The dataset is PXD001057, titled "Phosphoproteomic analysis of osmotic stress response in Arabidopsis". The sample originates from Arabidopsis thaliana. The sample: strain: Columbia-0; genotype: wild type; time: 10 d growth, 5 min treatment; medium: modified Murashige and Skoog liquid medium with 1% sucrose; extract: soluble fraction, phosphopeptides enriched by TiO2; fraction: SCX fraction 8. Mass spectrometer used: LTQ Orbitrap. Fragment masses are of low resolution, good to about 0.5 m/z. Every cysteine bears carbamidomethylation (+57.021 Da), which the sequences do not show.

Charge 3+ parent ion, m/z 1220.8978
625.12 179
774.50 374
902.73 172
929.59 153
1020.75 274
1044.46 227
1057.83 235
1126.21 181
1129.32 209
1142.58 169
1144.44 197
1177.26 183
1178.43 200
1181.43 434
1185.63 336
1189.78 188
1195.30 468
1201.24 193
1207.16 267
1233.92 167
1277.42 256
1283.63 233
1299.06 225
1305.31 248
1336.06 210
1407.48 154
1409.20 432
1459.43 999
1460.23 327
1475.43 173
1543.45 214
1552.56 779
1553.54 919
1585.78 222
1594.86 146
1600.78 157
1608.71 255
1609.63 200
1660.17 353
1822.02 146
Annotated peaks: nothing assigned
Ranking: unknown